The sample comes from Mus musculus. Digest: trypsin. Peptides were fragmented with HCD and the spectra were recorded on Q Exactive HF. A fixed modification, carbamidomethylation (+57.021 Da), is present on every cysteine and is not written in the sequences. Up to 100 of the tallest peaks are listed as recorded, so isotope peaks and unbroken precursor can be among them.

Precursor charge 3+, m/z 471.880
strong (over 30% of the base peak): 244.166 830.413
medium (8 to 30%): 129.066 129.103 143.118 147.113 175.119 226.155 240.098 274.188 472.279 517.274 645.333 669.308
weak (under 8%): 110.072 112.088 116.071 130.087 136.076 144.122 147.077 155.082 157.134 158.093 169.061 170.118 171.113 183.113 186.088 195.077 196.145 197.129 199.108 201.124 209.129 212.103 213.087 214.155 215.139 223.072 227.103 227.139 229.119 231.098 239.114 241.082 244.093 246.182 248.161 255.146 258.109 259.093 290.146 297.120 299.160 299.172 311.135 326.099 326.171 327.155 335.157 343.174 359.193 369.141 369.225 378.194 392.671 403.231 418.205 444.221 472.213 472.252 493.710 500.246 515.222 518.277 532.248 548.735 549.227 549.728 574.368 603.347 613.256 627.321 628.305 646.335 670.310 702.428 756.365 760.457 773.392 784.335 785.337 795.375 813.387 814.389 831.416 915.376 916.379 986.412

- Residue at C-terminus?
  Arginine (R).

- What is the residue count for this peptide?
  12 residues long.

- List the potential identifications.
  {"AVEQAMDHNQDR": "99%"}

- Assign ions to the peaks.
  143.118: a2
175.119: y1
669.308: y5
532.248: y4
784.335: y6
110.072: immonium H
171.113: b2
915.376: y7
986.412: y8
158.093: y1-NH3
549.227: y9-NH3^2+
418.205: y3
670.310: y5 isotope
335.157: y5^2+
515.222: y4-NH3
785.337: y6 isotope
493.710: y8^2+
290.146: y2
144.122: a2 isotope
392.671: y6^2+
916.379: y7 isotope
548.735: y9-H2O^2+
112.088: immonium R-NH3
549.728: y9-NH3^2+ isotope

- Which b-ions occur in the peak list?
  b2.

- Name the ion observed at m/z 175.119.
  At m/z 175.119 the ion is y1, which denotes the last residue (R), charge 1+.